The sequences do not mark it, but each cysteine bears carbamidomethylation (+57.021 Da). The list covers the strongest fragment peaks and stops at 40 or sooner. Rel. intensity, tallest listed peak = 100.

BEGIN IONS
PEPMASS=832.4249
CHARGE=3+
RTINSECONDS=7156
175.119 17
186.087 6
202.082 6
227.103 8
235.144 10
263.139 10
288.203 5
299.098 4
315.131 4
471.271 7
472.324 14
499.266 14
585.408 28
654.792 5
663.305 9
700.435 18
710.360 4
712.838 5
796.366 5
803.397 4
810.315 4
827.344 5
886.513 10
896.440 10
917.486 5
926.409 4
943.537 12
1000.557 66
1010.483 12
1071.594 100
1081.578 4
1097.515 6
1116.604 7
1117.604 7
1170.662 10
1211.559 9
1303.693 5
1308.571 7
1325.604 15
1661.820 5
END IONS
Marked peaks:
mz,ion
175.119,y1+
186.087,int AGG
202.082,int NS
235.144,a2+
263.139,b2+
288.203,y2+
471.271,a4+
472.324,y4+
499.266,b4+
585.408,y5+
654.792,b11-NH3++
663.305,b11++
700.435,y6+
710.360,b6+
712.838,b12++
796.366,b15-H2O++
886.513,y7+
896.440,b7+
943.537,y8+
1000.557,y9+
1010.483,b8+
1071.594,y10+
1097.515,b9+
1170.662,y11+
1211.559,b10+
1308.571,b11-NH3+
1325.604,b11+
Peptide: VYVHPNWNSNNVAGGWDIALLR, probability 0.99
Elemental formula: C114H167N33O31 | Calculated monoisotopic mass: 2494.2506 Da | Mass error: +0.9 ppm | Share of listed intensity explained: 86% | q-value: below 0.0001 | From protein: pancreatic elastase (ELA3, E6ZF37) | Location: 110-131 | Protein's organism: Dicentrarchus labrax | Stretches of unproven order: V1-Y2, V3-H4, P5-N6, A19-L20

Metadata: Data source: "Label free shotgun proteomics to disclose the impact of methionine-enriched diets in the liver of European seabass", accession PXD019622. Source organism: Dicentrarchus labrax. Recorded for this sample: material: liver; time: 85 days of feeding. The enzyme used for digestion was trypsin. Data acquired on Q Exactive.